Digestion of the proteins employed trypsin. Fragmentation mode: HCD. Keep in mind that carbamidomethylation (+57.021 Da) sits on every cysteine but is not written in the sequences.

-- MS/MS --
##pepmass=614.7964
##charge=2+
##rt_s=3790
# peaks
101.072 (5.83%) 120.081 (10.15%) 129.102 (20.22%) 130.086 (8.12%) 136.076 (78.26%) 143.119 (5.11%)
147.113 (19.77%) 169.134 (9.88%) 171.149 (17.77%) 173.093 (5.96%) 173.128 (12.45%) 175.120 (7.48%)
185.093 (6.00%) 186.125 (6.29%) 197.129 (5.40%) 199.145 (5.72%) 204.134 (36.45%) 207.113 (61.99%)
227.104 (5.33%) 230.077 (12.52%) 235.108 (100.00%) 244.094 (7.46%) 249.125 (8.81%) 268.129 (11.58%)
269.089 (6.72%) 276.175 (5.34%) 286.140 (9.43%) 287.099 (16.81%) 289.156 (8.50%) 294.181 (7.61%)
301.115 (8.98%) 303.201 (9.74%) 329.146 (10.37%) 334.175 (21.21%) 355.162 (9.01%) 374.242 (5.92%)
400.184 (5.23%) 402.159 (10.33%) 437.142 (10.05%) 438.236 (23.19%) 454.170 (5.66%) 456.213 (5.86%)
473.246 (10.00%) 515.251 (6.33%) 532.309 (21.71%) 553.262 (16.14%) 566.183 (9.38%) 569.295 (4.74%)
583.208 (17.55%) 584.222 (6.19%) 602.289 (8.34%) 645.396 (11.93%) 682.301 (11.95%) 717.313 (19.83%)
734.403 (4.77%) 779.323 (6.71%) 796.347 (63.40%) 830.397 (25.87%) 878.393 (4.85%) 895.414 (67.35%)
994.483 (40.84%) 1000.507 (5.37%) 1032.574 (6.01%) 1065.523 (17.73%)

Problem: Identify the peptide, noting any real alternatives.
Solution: YAVVNEDGSFK
Certainty: 99%
Alternatives: nothing close

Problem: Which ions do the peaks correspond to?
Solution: 235.108: b2 | 136.076: immonium Y | 895.414: y8 | 796.347: y7 | 207.113: a2 | 994.483: y9 | 438.236: y4 | 334.175: b3 | 129.102: y1-H2O | 147.113: y1 | 171.149: int. VV-CO | 1065.523: y10 | 553.262: y5 | 682.301: y6 | 268.129: y5-H2O++ | 120.081: immonium F | 130.086: y1-NH3 | 294.181: y2 | 244.094: int. NE | 779.323: y7-NH3 | 199.145: int. VV | 878.393: y8-NH3